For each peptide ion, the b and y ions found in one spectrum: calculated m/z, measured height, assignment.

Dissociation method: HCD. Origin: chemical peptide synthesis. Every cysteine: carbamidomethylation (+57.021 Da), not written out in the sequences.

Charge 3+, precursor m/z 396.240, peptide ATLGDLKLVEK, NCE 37
147.113   749 y1
173.092   450 b2
276.155   659 y2
308.705   70 y5++
365.247   230 y6++
375.224   599 y3
422.761   70 y7++
451.271   230 y8++
488.308   999 y4
507.813   60 y9++
616.403   619 y5
729.487   260 y6
844.514   80 y7
901.535   370 y8

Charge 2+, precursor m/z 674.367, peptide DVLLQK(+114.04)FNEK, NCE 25
147.113   90 y1
215.103   619 b2
276.155   60 y2
328.187   919 b3
390.198   190 y3
441.271   250 b4
454.235   90 y6++
510.777   390 y7++
537.267   300 y4
567.319   879 y8++
569.329   70 b5
616.854   50 y9++
779.405   509 y5
811.467   100 b6
907.463   999 y6
958.536   50 b7
1020.547   819 y7
1072.579   30 b8
1133.631   360 y8
1201.621   70 b9

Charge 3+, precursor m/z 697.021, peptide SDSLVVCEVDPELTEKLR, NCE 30
175.119   110 y1
203.066   230 b2
290.098   410 b3
403.182   260 b4
416.298   50 y3
493.287   260 y8++
502.251   220 b5
545.341   50 y4
550.801   60 y9++
600.335   70 y10++
601.319   60 b6
646.388   150 y5
664.856   100 y11++
744.872   529 y12++
759.472   100 y6
794.406   569 y13++
843.940   300 y14++
900.482   70 y15++
943.998   70 y16++
985.568   999 y8
1100.595   350 y9
1199.663   150 y10
1328.706   90 y11
1488.736   60 y12

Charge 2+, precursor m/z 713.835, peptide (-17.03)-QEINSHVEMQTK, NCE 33
147.113   519 y1
241.082   90 b2
248.160   999 y2
354.166   190 b3
376.219   190 y3
436.718   400 y7++
460.709   40 b8++
468.209   100 b4
480.234   280 y8++
507.260   480 y4
526.229   10 b9++
537.256   420 y9++
555.241   200 b5
590.259   10 b10++
593.798   200 y10++
636.302   699 y5
640.782   30 b11++
658.319   20 y11++
692.300   749 b6
735.371   689 y6
791.368   460 b7
872.429   440 y7
920.411   789 b8
959.461   300 y8
1051.451   350 b9
1073.504   190 y9
1179.510   280 b10
1280.558   50 b11

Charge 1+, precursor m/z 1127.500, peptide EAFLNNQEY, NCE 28
182.081   160 y1
201.087   290 b2
311.124   50 y2
348.155   999 b3
439.182   240 y3
461.239   320 b4
553.225   230 y4
575.282   330 b5
667.268   280 y5
689.325   460 b6
780.352   160 y6
817.384   380 b7
927.421   130 y7
946.427   210 b8

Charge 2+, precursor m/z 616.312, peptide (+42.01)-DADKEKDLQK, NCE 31
147.113   330 y1
229.082   200 b2
275.171   120 y2
344.109   40 b3
380.714   10 y6++
388.255   320 y3
422.688   20 b7++
444.761   320 y7++
472.204   20 b4
479.230   20 b8++
502.275   200 y8++
503.282   110 y4
537.793   999 y9++
543.259   80 b9++
601.246   140 b5
631.377   140 y5
729.341   80 b6
760.420   240 y6
844.368   200 b7
888.515   60 y7
957.452   130 b8
1003.542   120 y8
1085.511   160 b9

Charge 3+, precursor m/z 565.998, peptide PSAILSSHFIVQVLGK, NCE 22
185.092   75 b2
204.134   50 y2
256.129   50 b3
369.213   75 b4
397.214   350 b8++
470.748   300 b9++
482.297   50 b5
527.290   150 b10++
576.824   50 b11++
607.848   150 y11++
640.854   175 b12++
643.414   150 y6
664.390   524 y12++
690.388   75 b13++
720.932   300 y13++
756.451   824 y14++
799.967   999 y15++
903.566   175 y8

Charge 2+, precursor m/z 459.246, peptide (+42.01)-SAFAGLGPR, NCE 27
175.119   20 y1
201.087   50 b2
272.172   70 y2
329.193   390 y3
348.155   460 b3
359.206   140 y7++
394.724   40 y8++
419.193   160 b4
442.277   110 y4
476.214   160 b5
499.299   979 y5
570.336   999 y6
589.298   10 b6
717.404   280 y7
788.441   40 y8

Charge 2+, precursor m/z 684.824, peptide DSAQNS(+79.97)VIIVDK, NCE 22
147.113   170 y1
203.066   60 b2
262.140   929 y2
274.103   50 b3
361.208   999 y3
402.162   220 b4
474.292   899 y4
516.205   100 b5
548.276   529 y9++
583.794   859 y10++
587.376   300 y5
627.310   220 y11++
686.445   90 y6
782.272   60 b7
853.443   160 y7
895.356   250 b8
967.486   579 y8
1008.440   210 b9
1095.545   50 y9
1107.508   280 b10
1166.582   80 y10
1222.535   80 b11

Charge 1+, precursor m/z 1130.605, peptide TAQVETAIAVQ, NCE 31
301.151   854 b3
400.219   500 b4
529.262   500 b5
630.309   370 b6
701.346   999 b7
814.430   677 b8
885.468   403 b9

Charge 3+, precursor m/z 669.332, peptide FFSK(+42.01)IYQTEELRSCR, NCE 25
295.144   100 b2
382.176   20 b3
525.753   30 y8++
552.282   20 b4
589.783   60 y9++
665.366   20 b5
671.314   400 y10++
727.856   360 y11++
812.909   160 y12++
856.425   999 y13++
929.959   90 y14++

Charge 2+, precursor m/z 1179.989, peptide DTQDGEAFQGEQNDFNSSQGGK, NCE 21
204.134   71 y2
261.156   321 y3
389.214   107 y4
476.246   143 y5
517.189   36 b5
563.278   214 y6
646.231   143 b6
677.321   214 y7
717.269   214 b7
824.390   178 y8
864.337   392 b8
939.417   178 y9
950.409   392 y18++
992.396   321 b9
1007.922   999 y19++
1049.417   36 b10
1053.460   214 y10
1071.952   500 y20++
1122.475   143 y21++
1178.460   178 b11
1181.518   250 y11
1306.518   143 b12
1310.561   107 y12
1367.582   571 y13
1495.641   428 y14
1535.588   107 b14
1642.709   285 y15
1713.746   214 y16

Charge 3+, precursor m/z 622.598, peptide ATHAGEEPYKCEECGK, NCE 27
147.113   78 y1
173.092   78 b2
204.134   78 y2
310.151   255 b3
364.165   118 y3
381.188   196 b4
391.644   39 y6++
397.177   59 b8++
438.210   78 b5
455.691   118 y7++
493.208   59 y4
537.223   20 y8++
567.252   78 b6
585.750   372 y9++
622.250   137 y5
650.271   118 y10++
687.293   20 b12++
696.295   196 b7
714.792   20 y11++
743.303   588 y12++
751.814   59 b13++
778.821   999 y13++
782.281   294 y6
793.348   59 b8
847.351   372 y14++
897.875   20 y15++
910.376   118 y7
956.411   137 b9
1073.439   39 y8
1170.492   98 y9